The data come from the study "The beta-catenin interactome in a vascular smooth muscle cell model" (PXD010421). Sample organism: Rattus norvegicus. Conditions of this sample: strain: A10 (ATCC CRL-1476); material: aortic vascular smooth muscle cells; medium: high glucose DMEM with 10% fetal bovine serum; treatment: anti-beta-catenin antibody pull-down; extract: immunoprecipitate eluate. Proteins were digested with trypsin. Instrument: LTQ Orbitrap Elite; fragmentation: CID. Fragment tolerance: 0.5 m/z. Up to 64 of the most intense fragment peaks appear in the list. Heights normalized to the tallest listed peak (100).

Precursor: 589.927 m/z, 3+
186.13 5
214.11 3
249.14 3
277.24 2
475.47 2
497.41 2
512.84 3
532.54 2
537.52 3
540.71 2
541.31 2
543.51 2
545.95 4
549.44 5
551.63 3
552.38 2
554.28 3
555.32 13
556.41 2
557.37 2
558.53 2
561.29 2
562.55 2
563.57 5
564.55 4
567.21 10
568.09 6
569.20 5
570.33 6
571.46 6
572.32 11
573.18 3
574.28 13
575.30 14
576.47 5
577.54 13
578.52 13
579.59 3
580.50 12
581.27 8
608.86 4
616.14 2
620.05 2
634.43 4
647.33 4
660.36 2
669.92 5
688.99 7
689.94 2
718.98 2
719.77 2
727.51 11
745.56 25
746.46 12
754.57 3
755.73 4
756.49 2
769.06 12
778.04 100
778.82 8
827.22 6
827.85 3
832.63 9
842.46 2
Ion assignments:
| m/z | ion |
|---|---|
| 186.13 | a2 |
| 214.11 | b2 |
| 647.33 | b11++ |
| 669.92 | y12++ |
| 727.51 | y13++ |
| 769.06 | y14-H2O++ |
| 778.04 | y14++ |
Interpretation: NVTDVVNTC(+57.02)HDAGISK + a calcium ion in place of two protons (+37.947 Da) (site open)
Estimated confidence: possible, 40%